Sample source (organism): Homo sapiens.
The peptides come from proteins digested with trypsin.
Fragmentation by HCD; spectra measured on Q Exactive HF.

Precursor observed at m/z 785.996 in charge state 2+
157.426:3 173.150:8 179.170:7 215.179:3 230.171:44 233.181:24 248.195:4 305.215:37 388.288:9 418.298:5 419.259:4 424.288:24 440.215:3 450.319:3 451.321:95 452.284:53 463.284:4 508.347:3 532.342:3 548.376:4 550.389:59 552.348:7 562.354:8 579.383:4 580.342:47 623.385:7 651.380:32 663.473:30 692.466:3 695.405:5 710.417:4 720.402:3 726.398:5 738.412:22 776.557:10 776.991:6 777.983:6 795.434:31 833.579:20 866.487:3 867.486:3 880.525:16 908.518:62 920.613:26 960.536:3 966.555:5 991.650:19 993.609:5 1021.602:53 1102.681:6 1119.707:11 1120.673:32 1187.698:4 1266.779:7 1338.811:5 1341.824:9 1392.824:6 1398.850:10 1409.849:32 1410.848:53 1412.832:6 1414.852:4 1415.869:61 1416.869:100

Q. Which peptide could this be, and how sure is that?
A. (+304.21)-FQASGLIVK(+304.21), almost certain, 99%

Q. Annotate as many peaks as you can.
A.
mz,ion
451.321,y1
550.389,y2
663.473,y3
776.557,y4
833.579,y5
920.613,y6
991.650,y7
1119.707,y8
452.284,b1
580.342,b2
651.380,b3
738.412,b4
795.434,b5
908.518,b6
1021.602,b7
1120.673,b8
1102.681,y8-NH3
720.402,b4-H2O
424.288,a1
552.348,a2
623.385,a3
710.417,a4
880.525,a6
993.609,a7
776.991,precursor-H2O++
305.215,intact tag

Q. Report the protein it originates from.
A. Activating signal cointegrator 1 complex subunit 1 (ASCC1, Q8N9N2), residues 289 to 297.

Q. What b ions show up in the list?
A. b1, b2, b3, b4, b5, b6, b7 and b8.

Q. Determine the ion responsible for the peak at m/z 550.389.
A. The annotation at m/z 550.389 is y2, which stands for the last 2 residues (VK), charge 1+.